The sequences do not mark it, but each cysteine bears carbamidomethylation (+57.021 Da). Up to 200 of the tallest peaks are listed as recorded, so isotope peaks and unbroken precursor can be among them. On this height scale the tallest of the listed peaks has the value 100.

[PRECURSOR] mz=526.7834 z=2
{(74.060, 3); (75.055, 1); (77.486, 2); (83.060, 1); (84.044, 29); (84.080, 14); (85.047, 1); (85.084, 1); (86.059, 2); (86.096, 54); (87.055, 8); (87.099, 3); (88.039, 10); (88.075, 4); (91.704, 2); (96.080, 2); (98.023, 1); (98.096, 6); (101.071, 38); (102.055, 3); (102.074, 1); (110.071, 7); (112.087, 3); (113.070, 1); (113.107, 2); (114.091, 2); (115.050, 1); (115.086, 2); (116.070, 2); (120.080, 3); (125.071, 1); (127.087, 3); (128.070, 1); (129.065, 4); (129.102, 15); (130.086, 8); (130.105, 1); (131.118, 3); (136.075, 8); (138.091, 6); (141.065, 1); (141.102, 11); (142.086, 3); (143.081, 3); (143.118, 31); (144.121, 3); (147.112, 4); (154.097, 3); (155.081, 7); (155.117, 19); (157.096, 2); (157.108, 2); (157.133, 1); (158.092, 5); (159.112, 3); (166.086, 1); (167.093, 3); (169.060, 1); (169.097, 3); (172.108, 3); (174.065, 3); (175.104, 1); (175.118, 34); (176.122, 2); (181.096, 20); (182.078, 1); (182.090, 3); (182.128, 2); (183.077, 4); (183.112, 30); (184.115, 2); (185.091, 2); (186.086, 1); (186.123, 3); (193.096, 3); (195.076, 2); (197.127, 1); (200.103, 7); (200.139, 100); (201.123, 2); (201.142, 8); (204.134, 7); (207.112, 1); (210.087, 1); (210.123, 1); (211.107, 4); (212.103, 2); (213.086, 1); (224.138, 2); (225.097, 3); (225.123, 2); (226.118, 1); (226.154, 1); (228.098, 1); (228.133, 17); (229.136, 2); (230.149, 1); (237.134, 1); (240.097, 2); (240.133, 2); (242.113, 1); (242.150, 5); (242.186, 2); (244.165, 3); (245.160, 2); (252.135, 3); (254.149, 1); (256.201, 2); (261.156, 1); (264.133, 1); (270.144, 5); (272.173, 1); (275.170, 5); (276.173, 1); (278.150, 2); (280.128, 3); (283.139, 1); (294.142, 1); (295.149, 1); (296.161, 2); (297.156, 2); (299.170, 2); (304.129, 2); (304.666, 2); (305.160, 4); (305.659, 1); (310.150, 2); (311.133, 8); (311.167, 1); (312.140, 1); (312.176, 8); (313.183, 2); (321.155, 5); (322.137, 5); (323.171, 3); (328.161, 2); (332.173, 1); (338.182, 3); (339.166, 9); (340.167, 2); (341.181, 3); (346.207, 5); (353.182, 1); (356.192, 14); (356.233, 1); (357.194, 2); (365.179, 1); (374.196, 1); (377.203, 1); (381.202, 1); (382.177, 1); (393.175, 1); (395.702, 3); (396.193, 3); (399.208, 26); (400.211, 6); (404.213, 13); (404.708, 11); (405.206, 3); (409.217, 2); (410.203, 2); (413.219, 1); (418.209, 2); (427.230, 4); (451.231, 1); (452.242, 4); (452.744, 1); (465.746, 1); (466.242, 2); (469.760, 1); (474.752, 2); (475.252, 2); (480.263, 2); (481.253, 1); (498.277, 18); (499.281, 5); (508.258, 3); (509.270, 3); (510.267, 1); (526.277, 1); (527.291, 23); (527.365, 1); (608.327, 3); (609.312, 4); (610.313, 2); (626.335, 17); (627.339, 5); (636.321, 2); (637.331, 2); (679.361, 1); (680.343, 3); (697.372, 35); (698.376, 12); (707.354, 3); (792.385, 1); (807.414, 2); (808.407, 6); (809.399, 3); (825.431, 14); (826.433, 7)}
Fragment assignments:
* 175.118 = y1 +R
* 312.176 = y2 +H
* 399.208 = y3 +S
* 498.277 = y4 +V
* 626.335 = y5 +Q
* 697.372 = y6 +A
* 825.431 = y7 +Q
* 413.219 = y7²⁺
* 469.760 = y8²⁺ +L
* 228.133 = b2 +NL
* 356.192 = b3 +Q
* 427.230 = b4 +A
* 157.108 = y1-H2O
* 158.092 = y1-NH3
* 295.149 = y2-NH3
* 381.202 = y3-H2O
* 480.263 = y4-H2O
* 481.253 = y4-NH3
* 608.327 = y5-H2O
* 609.312 = y5-NH3
* 304.666 = y5-H2O²⁺
* 305.160 = y5-NH3²⁺
* 679.361 = y6-H2O
* 680.343 = y6-NH3
* 807.414 = y7-H2O
* 808.407 = y7-NH3
* 404.213 = y7-H2O²⁺
* 404.708 = y7-NH3²⁺
* 210.123 = b2-H2O
* 211.107 = b2-NH3
* 338.182 = b3-H2O
* 339.166 = b3-NH3
* 409.217 = b4-H2O
* 410.203 = b4-NH3
* 637.331 = b6-NH3
* 87.055 = a1
* 200.139 = a2
* 172.108 = int. QA-CO
* 200.103 = int. QA
* 225.097 = int. SH
* 242.150 = int. LQ
* 299.170 = int. AQV
* 328.161 = int. QAQ
* 84.044 = immonium Q-NH3
* 86.096 = immonium L/I
* 101.071 = immonium Q
* 110.071 = immonium H
* 112.087 = immonium R-NH3
* 85.047 = immonium Q-NH3 isotope
* 87.099 = immonium L/I isotope
* 102.074 = immonium Q isotope
* 176.122 = y1 isotope
* 201.142 = a2 isotope
* 229.136 = b2 isotope
* 305.659 = y5-NH3²⁺ isotope
* 313.183 = y2 isotope
* 340.167 = b3-NH3 isotope
* 357.194 = b3 isotope
* 400.211 = y3 isotope
* 405.206 = y7-NH3²⁺ isotope
* 499.281 = y4 isotope
* 610.313 = y5-NH3 isotope
* 627.339 = y5 isotope
* 698.376 = y6 isotope
* 826.433 = y7 isotope
Proposed peptide: NLQAQVSHR, firm, 99%
Elemental formula: C43H73N17O14; Calculated monoisotopic mass: 1051.5523 Da; Precursor error: -0.0 ppm; Share of listed intensity explained: 56%; Bonds covered: 8 of 8; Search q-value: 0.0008

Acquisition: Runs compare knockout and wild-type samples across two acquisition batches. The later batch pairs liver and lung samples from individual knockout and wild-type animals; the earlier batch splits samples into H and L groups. Sample details: genotype: wild type. Protein cleavage by trypsin. Fragmentation was done with HCD.